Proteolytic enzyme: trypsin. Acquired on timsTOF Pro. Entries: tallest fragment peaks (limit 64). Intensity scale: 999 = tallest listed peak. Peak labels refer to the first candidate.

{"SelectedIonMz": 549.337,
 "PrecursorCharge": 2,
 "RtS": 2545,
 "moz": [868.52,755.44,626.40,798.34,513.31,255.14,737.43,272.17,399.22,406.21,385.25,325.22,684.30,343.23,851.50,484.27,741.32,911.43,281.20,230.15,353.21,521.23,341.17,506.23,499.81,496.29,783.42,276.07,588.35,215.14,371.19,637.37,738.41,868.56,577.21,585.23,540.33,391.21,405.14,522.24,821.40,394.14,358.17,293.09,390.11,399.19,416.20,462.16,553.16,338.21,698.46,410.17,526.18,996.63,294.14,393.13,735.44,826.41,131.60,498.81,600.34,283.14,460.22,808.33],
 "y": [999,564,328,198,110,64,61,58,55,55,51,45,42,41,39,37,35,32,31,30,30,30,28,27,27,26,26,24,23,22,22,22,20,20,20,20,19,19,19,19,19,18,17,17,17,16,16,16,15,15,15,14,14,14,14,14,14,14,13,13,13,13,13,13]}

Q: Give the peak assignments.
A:
272.17: y2 +PR
385.25: y3 +L
513.31: y4 +Q
626.40: y5 +I
755.44: y6 +E
868.52: y7 +L
996.63: y8 +K
498.81: y8(2+)
230.15: b2 +TK
343.23: b3 +L
255.14: y2-NH3
496.29: y4-NH3
737.43: y6-H2O
738.41: y6-NH3
851.50: y7-NH3
325.22: b3-H2O
540.33: p-H2O(2+)
371.19: internal-EIQ
484.27: internal-LEIQ

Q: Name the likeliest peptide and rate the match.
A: TKLEIQLPR
Probability: 0.99

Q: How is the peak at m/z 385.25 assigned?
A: m/z 385.25 corresponds to y3, i.e. the last 3 residues (LPR), charge 1+.

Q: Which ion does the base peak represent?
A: The peak at m/z 868.52 is assigned to y7, which represents the last 7 residues (LEIQLPR), charge 1+.

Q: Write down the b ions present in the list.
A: b2 and b3.